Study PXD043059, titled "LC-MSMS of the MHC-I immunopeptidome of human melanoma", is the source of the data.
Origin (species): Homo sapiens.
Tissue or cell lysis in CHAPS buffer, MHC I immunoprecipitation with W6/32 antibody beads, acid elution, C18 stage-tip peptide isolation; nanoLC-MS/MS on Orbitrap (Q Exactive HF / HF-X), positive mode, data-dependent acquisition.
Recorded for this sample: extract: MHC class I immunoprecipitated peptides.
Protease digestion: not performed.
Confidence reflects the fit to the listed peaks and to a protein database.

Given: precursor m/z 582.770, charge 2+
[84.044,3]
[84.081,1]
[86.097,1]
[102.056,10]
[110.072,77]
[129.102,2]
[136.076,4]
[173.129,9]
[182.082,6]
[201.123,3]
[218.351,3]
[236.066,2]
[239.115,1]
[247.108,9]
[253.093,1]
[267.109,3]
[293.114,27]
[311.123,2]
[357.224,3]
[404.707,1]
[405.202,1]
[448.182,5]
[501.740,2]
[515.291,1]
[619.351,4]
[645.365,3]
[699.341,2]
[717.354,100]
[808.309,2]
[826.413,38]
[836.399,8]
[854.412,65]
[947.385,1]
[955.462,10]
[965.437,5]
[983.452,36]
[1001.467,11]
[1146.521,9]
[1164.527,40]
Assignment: SLRGTSDHEY (confidence 99%)
Modifications: none | Chemical formula: C48H73N15O19 | Calculated mass: 1163.5207 Da | Bonds covered: 6 of 9 | Protein's organism: Homo sapiens | Neutral mass: 1163.525 Da | Residues the ladder does not order: S1-L2, G4-T5, S6-D7
Annotation:
84.044  imm. E-H2O
86.097  imm. L/I
102.056  imm. E
110.072  imm. H
136.076  imm. Y
173.129  a(2)
182.082  y(1)
201.123  b(2)
239.115  int. HE-CO
253.093  int. DH
267.109  int. HE
293.114  y(2)-H2O
311.123  y(2)
357.224  b(3)
448.182  y(3)
515.291  b(5)
699.341  b(7)-H2O
717.354  b(7)
808.309  y(7)
826.413  a(8)
836.399  b(8)-H2O
854.412  b(8)
947.385  y(8)-NH3
955.462  a(9)
965.437  b(9)-H2O
983.452  b(9)
1164.527  precursor